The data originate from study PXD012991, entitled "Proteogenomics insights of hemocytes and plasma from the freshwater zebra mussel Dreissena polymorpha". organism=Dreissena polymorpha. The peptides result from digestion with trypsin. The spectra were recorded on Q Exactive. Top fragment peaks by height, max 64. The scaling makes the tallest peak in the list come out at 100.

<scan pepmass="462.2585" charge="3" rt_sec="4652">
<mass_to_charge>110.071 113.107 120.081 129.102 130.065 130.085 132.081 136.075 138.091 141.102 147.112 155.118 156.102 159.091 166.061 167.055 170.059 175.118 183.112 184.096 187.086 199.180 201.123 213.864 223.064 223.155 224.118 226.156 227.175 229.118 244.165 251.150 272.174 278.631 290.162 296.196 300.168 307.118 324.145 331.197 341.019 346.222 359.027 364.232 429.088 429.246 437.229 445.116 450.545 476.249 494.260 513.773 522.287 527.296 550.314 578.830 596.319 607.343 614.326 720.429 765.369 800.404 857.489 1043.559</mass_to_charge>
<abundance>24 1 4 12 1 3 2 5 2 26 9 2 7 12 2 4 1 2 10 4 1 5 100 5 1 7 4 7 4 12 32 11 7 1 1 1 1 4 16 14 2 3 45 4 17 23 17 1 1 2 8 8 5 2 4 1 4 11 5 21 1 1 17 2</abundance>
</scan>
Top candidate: DLIWHLIYSPK - 99%
Matched intensity: 71% | Backbone bonds with an ion: 9 of 10 | Source protein: Transglutaminase-like domain-containing protein (DPMN_165243, A0A9D4EVQ6) | Residues: 58-68 | Measured neutral mass: 1383.754 Da
Labelled peaks:
imm. H: 110.071
y1-H2O: 129.102
y1-NH3: 130.085
imm. Y: 136.075
y1: 147.112
imm. W: 159.091
LI-CO internal: 199.180
a2: 201.123
HL-CO internal: 223.155
y2-H2O: 226.156
LI internal: 227.175
b2: 229.118
y2: 244.165
HL internal: 251.150
IW-CO internal: 272.174
IW internal: 300.168
WH internal: 324.145
y3: 331.197
HLI internal: 364.232
y7++: 429.246
IWH internal: 437.229
y4-H2O: 476.249
y4: 494.260
y8-NH3++: 513.773
y8++: 522.287
HLIY internal: 527.296
LIWH internal: 550.314
y9++: 578.830
y5: 607.343
y6: 720.429
y7: 857.489
y8: 1043.559